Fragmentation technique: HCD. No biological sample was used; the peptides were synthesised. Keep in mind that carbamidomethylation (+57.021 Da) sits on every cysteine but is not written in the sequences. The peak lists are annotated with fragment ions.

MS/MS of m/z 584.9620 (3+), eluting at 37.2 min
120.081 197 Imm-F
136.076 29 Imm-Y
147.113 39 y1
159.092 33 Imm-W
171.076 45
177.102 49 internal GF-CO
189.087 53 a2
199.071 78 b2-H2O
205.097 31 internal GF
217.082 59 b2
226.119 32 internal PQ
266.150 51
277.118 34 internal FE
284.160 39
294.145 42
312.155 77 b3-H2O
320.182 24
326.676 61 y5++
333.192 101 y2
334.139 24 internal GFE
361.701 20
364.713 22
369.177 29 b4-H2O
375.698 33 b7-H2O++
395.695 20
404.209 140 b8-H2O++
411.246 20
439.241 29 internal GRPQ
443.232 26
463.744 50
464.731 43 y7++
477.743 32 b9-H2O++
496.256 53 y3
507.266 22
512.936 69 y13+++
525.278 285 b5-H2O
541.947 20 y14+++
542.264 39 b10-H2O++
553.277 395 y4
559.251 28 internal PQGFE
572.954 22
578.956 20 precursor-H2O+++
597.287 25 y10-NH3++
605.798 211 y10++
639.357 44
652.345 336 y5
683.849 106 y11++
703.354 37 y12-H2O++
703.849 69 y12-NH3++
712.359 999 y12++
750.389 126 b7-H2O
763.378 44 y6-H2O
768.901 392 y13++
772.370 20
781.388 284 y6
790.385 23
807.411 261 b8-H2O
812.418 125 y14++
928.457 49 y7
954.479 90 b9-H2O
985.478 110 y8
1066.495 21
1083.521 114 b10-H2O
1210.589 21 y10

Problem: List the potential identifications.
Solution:
- ESLGRPQGFEVGYWK (prob. 0.99)